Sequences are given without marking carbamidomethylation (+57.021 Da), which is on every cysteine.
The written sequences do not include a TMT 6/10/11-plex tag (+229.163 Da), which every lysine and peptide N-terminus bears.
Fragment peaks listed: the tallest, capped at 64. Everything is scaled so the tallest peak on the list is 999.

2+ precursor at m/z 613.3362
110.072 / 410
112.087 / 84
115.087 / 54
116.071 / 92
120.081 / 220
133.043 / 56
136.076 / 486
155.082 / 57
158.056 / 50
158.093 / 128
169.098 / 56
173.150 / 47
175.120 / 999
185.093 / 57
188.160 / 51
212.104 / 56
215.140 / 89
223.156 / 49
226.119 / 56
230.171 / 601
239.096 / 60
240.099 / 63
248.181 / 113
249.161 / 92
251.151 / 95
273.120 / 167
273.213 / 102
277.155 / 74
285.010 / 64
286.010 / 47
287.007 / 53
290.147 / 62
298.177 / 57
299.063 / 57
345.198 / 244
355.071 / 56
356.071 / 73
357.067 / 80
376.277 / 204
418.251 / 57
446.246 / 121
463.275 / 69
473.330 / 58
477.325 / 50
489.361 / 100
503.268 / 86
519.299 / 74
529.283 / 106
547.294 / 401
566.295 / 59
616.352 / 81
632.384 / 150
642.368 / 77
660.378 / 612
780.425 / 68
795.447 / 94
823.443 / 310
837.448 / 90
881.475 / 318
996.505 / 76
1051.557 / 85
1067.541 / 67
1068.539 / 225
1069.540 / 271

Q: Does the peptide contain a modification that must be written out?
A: Modified: yes (deamidation on N1).

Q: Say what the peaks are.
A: y_1 (175.12); y_2 (290.15); y_4 (566.30); y_6 (780.43); y_7 (881.48); b_1 (345.20); b_2 (446.25); b_3 (547.29); b_4 (660.38); b_5 (823.44); b_7 (1051.56); y_1-NH3 (158.09); y_2-NH3 (273.12); b_3-H2O (529.28); b_4-H2O (642.37); a_2 (418.25); a_3 (519.30); a_4 (632.38); a_5 (795.45); int TL (215.14); int LY-CO (249.16); int LY (277.16); imm(R-NH3) (112.09); imm(Y) (136.08); cleaved tag (230.17)

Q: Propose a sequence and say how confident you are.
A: N[Deamidated]TTLYIDR
Conf.: 99%

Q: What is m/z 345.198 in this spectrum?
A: At m/z 345.198 the ion is b_1, which denotes the first residue (N), charge 1+.